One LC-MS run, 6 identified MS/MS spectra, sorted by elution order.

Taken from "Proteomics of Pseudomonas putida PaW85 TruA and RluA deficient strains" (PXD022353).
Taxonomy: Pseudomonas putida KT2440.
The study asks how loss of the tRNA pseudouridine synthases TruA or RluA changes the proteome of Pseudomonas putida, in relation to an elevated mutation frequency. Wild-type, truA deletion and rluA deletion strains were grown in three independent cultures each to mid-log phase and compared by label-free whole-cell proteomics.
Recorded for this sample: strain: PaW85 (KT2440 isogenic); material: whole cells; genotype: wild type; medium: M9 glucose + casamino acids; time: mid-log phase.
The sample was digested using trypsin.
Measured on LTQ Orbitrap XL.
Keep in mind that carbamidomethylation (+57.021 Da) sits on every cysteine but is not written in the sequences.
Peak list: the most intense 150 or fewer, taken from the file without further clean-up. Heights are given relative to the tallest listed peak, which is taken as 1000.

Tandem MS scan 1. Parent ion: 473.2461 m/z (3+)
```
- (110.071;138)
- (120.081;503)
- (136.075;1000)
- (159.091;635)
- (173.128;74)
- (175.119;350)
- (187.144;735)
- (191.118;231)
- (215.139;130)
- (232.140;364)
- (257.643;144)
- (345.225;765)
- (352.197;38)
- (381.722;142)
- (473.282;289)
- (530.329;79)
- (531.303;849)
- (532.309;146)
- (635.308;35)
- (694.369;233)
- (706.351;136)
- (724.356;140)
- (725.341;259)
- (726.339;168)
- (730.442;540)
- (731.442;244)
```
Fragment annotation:
110.071  Imm-H
136.075  Imm-Y
159.091  Imm-W
175.119  y1
187.144  a2
215.139  b2
232.140  y2
257.643  y4-NH3(2+)
345.225  y3
352.197  b3
531.303  y4
532.309  y4 isotope
635.308  b6-H2O
694.369  y5
706.351  b7-H2O
724.356  b7
Likeliest peptide: TLHAETAYWIGR (confidence 99%)
Formula: C65H96N18O18
Order not fixed by the main ion series: T1-L2, A4-A7

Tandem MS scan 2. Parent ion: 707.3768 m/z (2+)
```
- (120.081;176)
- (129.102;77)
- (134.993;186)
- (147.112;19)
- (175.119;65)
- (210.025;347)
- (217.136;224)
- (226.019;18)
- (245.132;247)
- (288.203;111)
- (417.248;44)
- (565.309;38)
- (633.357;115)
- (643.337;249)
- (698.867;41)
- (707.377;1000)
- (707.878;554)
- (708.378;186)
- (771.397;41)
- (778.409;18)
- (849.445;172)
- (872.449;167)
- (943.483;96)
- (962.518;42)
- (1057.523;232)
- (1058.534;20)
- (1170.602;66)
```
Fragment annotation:
120.081  Imm-F
175.119  y1
288.203  y2
417.248  y3
565.309  b5
698.867  precursor-NH3(2+)
707.377  precursor(2+)
707.878  precursor(2+) isotope
708.378  precursor(2+) 2nd isotope
778.409  y6
849.445  y7
Likeliest peptide: KGEHLAVFDELR (confidence 99%)
Formula: C63H100N18O19
Order not fixed by the main ion series: K1-L5, V7-D9

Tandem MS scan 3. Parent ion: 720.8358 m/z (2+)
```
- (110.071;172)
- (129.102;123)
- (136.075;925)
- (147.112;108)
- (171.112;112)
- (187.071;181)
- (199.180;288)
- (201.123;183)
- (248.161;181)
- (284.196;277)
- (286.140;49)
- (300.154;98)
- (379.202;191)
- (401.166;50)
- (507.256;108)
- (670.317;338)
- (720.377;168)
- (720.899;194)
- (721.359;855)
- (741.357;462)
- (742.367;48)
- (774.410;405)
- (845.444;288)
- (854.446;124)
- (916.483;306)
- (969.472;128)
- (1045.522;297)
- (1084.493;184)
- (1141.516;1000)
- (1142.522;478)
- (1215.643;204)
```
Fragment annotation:
129.102  y1-H2O
136.075  Imm-Y
147.112  y1
171.112  IG internal
187.071  b2
248.161  y2
286.140  DIG internal
300.154  b3
379.202  y3
401.166  DIGD internal
507.256  y4
670.317  y5
741.357  y6
742.367  y6 isotope
854.446  y7
969.472  y8
1084.493  y9
1141.516  y10
1142.522  y10 isotope
Likeliest peptide: ADIGDDLAYQMTK (confidence 99%)
Formula: C61H97N15O23S
Order not fixed by the main ion series: A1-D2
Further peaks fit a co-eluting peptide: LIGLEAAGGDAIVSR, charge 2, m/z 721.40; its peaks: b3 284.196, y8 774.410, y9 845.444, y10 916.483, y11 1045.522

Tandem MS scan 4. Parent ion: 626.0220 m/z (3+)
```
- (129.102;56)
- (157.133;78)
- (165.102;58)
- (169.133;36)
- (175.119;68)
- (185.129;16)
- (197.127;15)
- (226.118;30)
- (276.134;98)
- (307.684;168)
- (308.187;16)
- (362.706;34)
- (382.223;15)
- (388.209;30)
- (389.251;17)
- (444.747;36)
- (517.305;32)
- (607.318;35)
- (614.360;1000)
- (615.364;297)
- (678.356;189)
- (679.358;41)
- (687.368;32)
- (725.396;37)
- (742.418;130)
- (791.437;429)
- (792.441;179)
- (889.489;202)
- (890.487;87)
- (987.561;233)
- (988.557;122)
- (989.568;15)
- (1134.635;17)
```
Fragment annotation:
157.133  a2
169.133  PV-CO internal
175.119  y1
185.129  b2
197.127  PV internal
226.118  QP internal
276.134  FQ internal
307.684  y5(2+)
308.187  y5(2+) isotope
362.706  y6-H2O(2+)
389.251  y3
444.747  b9(2+)
517.305  y4
614.360  y5
615.364  y5 isotope
678.356  b7
679.358  b7 isotope
725.396  y6-NH3
742.418  y6
791.437  b8
792.441  b8 isotope
889.489  y7
890.487  y7 isotope
987.561  b10
988.557  b10 isotope
989.568  b10 2nd isotope
1134.635  b11
Likeliest peptide: ALAVAHDIPVFQPQTLR (confidence 99%)
Formula: C86H138N24O23
Order not fixed by the main ion series: A1-L2, A3-D7, T15-L16

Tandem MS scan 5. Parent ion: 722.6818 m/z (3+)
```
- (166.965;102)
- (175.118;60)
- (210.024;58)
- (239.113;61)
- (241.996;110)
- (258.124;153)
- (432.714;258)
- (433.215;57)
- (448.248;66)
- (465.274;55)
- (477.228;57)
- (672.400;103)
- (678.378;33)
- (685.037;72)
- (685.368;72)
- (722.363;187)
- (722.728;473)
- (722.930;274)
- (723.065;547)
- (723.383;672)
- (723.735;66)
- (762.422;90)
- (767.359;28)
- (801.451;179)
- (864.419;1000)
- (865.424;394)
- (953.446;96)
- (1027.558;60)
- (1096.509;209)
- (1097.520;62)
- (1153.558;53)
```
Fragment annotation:
175.118  y1
239.113  b2
432.714  y8(2+)
433.215  y8(2+) isotope
448.248  y4
477.228  b10-H2O(2+)
767.359  y7
864.419  y8
865.424  y8 isotope
953.446  b10-H2O
1096.509  y10
1097.520  y10 isotope
1153.558  b12-H2O
Likeliest peptide: THIADFGAGTVTMPGFDSSVR (confidence 90%)
Formula: C94H144N26O31S
Order not fixed by the main ion series: T1-H2, I3-V11, T12-M13, G15-D17, S18-V20

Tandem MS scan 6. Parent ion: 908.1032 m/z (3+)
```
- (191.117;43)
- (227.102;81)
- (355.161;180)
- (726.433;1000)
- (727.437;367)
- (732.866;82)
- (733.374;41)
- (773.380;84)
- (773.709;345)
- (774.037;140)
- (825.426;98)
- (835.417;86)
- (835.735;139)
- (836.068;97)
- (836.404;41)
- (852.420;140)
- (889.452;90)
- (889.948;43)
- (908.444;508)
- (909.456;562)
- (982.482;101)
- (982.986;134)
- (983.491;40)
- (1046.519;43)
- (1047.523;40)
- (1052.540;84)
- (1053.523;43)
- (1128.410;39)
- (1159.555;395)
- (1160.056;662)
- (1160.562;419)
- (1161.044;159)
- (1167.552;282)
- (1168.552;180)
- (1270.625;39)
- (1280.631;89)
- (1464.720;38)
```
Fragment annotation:
191.117  a2
227.102  PE internal
355.161  PEQ internal
726.433  y6
727.437  y6 isotope
732.866  y13(2+)
733.374  y13(2+) isotope
773.380  y20(3+)
889.452  y16(2+)
889.948  y16(2+) isotope
982.482  y17(2+)
982.986  y17(2+) isotope
983.491  y17(2+) 2nd isotope
1046.519  y18(2+)
1159.555  y20(2+)
1160.056  y20(2+) isotope
1160.562  y20(2+) 2nd isotope
1464.720  y13
Likeliest peptide: AFWPEQWEAICAANNAHPPMILR (confidence 90%)
Formula: C124H180N34O32S2
Order not fixed by the main ion series: A1-W3, P4-E5, E8-I10, C11-H17, P18-R23